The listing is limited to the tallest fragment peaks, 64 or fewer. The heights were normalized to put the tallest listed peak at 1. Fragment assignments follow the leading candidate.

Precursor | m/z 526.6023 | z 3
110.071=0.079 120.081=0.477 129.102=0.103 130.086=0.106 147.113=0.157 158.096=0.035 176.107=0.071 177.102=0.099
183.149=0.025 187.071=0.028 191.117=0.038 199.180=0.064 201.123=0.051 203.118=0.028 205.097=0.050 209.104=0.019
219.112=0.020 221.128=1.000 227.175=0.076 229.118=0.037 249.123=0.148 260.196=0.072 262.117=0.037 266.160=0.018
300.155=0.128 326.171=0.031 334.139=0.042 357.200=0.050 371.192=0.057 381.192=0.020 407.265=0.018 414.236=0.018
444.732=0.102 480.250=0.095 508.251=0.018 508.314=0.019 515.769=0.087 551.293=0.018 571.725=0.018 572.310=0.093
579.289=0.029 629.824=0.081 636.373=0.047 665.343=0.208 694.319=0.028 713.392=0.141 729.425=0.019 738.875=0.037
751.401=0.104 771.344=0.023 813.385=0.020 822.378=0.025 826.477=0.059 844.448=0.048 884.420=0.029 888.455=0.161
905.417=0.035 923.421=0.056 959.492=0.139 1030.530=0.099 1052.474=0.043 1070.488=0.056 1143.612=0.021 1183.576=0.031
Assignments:
110.071,immonium H
120.081,immonium F
129.102,y1-H2O
130.086,y1-NH3
147.113,y1
187.071,int AD
191.117,int FA-CO
201.123,int DL-CO
209.104,int AH
219.112,int FA
221.128,a2
229.118,int DL
249.123,b2
260.196,y2
300.155,int ADL
334.139,int FAD
371.192,int ADLA
407.265,y3
444.732,y7++
480.250,y8++
508.314,y4
515.769,y9++
572.310,y10++
629.824,y11++
636.373,y5
665.343,y12++
738.875,y13++
751.401,y6
888.455,y7
959.492,y8
1030.530,y9
1052.474,b10-H2O
1070.488,b10
1143.612,y10
Sequence: TFADLAAHN(+0.98)QTFLK - 95%
Formula: C72H108N18O22
Calculated monoisotopic mass: 1576.7886 Da
Error: -2.2 ppm
Explained intensity: 76%
Backbone bonds with an ion: 13 of 13
Species: Homo sapiens
Precursor neutral mass: 1576.785 Da

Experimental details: Derived from Homo sapiens. Recorded for this sample: material: lung tissue; clinical group: adjacent non-malignant lung tissue; method: nanoLC-MS/MS, Q Exactive Plus, data-dependent, label-free. The peptides result from digestion with trypsin. The experiment used HCD for fragmentation.